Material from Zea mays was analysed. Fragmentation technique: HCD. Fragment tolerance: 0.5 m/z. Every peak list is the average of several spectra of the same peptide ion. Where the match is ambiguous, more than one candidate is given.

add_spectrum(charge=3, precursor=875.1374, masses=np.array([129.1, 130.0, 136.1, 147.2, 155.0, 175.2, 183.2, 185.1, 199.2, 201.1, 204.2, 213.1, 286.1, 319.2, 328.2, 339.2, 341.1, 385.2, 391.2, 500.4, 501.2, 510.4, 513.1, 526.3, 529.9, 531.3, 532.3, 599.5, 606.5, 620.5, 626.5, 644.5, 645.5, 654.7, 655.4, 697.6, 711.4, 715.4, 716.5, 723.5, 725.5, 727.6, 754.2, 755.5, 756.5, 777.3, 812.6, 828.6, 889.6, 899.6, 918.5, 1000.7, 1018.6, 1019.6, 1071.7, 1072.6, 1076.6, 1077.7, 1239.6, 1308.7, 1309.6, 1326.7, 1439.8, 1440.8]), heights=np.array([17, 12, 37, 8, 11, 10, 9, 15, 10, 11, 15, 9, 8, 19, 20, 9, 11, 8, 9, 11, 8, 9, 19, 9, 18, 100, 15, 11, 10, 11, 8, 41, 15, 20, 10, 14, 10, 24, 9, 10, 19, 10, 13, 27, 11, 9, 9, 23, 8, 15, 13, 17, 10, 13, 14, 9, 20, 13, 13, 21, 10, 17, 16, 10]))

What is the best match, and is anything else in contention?
- RTLEVGVYTGYSLLATALALPDDGK (confidence 99%)

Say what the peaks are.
[(531.3, "y5"), (644.5, "y6"), (136.1, "Imm-Y"), (755.5, "b7"), (715.4, "y7"), (828.6, "y8"), (1308.7, "b12-H2O"), (1076.6, "b10"), (319.2, "y3"), (1000.7, "y10"), (129.1, "a1 or y1-H2O"), (1326.7, "b12"), (1439.8, "b13"), (532.3, "y5 M+1"), (645.5, "y6 M+1"), (899.6, "y9"), (204.2, "y2"), (1071.7, "y11"), (1019.6, "b9"), (918.5, "b8"), (1077.7, "b10 M+1"), (1239.6, "b11 or b24²⁺"), (500.4, "b4"), (599.5, "b5"), (756.5, "b7 M+1"), (620.5, "b11²⁺"), (1440.8, "b13 M+1"), (1309.6, "b12-H2O M+1"), (812.6, "b15²⁺"), (1072.6, "y11 M+1"), (716.5, "y7 M+1"), (510.4, "b9²⁺"), (889.6, "b17-H2O²⁺"), (147.2, "y1")]

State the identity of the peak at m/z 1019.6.
That peak, m/z 1019.6, is b9: the first 9 residues (RTLEVGVYT), charge 1+.

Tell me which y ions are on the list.
y1, y2, y3, y5, y6, y7, y8, y9, y10 and y11.